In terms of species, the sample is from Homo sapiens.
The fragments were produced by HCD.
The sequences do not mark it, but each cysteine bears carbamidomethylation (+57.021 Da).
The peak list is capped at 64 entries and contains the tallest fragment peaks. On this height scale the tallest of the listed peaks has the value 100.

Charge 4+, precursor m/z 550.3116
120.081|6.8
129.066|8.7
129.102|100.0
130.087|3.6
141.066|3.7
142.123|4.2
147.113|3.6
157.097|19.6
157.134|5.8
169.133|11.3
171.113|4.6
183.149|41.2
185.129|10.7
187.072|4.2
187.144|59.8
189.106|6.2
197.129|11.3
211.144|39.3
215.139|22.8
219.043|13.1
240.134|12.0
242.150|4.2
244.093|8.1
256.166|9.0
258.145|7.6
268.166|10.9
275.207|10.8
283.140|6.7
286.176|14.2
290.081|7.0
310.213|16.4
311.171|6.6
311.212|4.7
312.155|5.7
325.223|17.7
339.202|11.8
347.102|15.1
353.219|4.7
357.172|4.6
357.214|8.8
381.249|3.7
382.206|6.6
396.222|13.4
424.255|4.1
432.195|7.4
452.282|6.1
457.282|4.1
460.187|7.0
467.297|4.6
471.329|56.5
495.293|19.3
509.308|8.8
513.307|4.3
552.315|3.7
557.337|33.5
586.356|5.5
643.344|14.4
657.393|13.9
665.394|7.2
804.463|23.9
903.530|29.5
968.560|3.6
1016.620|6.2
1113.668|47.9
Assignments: 147.113 y1 +K | 275.207 y2 +K | 471.329 y4 +PV | 586.356 y5 +D | 657.393 y6 +A | 804.463 y7 +F | 903.530 y8 +V | 1016.620 y9 +I | 1113.668 y10 +P | 557.337 y10^2 | 129.102 y1-18 | 130.087 y1-17 | 242.150 int. ALG | 244.093 int. GAD | 256.166 int. IAA | 268.166 int. TIA-18 | 286.176 int. TIA | 310.213 int. PIV | 312.155 int. DPV | 325.223 int. PVK | 347.102 int. ADC | 357.214 int. TIAA | 457.282 int. PIVF | 460.187 int. ADCI | 643.344 int. PIVFAD | 120.081 imm(F)
Peptide: VTIAALGADCIPIVFADPVKK [probable]
PTMs: only the fixed ones
Mass error: -0.3 ppm
Matched intensity: 53%
From protein: Purine nucleoside phosphorylase LACC1 (LACC1, Q8IV20)
Location: 275-295
Observed mass: 2197.217 Da